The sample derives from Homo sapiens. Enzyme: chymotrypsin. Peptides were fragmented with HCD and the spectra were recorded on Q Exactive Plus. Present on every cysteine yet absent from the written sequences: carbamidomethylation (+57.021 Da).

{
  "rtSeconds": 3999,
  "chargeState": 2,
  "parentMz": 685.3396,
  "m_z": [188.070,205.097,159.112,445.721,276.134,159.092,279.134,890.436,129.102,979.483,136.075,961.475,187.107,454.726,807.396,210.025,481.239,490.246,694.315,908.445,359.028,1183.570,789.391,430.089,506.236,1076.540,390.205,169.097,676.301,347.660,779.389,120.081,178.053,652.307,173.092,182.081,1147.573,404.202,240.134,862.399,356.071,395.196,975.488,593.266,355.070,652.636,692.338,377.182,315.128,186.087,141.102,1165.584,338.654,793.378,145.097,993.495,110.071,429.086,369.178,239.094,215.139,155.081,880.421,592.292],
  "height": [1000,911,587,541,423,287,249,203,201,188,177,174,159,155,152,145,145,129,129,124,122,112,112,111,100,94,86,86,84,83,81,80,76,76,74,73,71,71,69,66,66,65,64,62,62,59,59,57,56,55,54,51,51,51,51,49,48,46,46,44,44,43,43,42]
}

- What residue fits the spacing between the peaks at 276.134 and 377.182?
  Gap: 101.048 | Match: threonine (T) | Residue mass: 101.048

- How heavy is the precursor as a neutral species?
  First m/z − 1.00728, then × 2: 1368.665 Da.

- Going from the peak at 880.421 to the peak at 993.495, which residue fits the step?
  Gap 113.074: leucine or isoleucine (L/I), residue mass 113.084.

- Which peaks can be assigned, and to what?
  205.097 y1 +W, 276.134 y2 +A, 377.182 y3 +T, 1183.570 y11, 592.292 y11 2+, 187.107 b2 +SV, 692.338 b7, 880.421 b9 +ST, 993.495 b10 +I, 1165.584 b12 +TA, 169.097 b2-H2O, 862.399 b9-H2O, 975.488 b10-H2O, 1076.540 b11-H2O, 1147.573 b12-H2O, 159.112 a2, 240.134 int(PAA), 369.178 int(PAAE), 506.236 int(PAAEH), 593.266 int(PAAEHS), 110.071 imm H, 159.092 imm W

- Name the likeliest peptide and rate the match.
  SVPAAEHSTITAW (confidence 0.99)

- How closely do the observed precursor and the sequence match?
  Expected m/z 685.3410; deviation -2.0 ppm.

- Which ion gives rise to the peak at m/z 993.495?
  The ion observed at m/z 993.495 is b10. It represents the first 10 residues (SVPAAEHSTI), charge 1+.

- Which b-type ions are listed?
  b2, b7, b9, b10 and b12.

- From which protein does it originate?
  Nicotinamide phosphoribosyltransferase (NAMPT, P43490), residues 241 to 253.